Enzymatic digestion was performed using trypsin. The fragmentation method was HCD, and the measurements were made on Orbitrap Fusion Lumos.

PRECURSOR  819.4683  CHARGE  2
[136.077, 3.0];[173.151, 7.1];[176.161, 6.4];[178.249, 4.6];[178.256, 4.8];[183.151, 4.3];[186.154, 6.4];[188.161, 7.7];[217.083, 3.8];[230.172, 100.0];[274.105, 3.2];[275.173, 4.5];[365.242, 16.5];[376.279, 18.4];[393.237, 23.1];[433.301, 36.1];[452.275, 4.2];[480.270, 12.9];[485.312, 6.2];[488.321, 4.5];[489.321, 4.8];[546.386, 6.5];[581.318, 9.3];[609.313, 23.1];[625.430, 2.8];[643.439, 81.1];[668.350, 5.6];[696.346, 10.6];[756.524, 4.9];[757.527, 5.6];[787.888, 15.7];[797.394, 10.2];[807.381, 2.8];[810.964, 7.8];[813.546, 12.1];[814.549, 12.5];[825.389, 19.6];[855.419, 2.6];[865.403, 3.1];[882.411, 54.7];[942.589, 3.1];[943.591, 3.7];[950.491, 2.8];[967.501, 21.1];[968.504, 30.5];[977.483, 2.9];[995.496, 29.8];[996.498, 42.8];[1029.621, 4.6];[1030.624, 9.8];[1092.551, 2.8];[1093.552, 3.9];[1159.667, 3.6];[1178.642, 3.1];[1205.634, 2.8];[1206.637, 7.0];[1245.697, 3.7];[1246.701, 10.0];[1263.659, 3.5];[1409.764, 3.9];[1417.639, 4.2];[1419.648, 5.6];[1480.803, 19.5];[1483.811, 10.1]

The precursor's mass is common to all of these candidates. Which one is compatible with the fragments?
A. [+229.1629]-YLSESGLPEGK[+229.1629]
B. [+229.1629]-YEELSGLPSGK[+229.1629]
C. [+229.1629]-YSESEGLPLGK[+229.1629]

C, that is, [+229.1629]-YSESEGLPLGK[+229.1629].

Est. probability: 99%
Fragment matches: immonium Y at 136.077; internal-SE at 217.083; tag ion at 230.172; internal-SEG at 274.105; a1 at 365.242; y1 at 376.279; b1 at 393.237; y2 at 433.301; a2 at 452.275; b2 at 480.270; y3 at 546.386; a3 at 581.318; b3 at 609.313; y4-18 at 625.430; y4 at 643.439; a4 at 668.350; b4 at 696.346; y5 at 756.524; a5 at 797.394; b5-18 at 807.381; y6 at 813.546; y6 M+1 at 814.549; b5 at 825.389; b6 at 882.411; y7 at 942.589; a7 at 967.501; b7-18 at 977.483; b7 at 995.496; y8 at 1029.621; b8 at 1092.551; b9 at 1205.634; y10 at 1245.697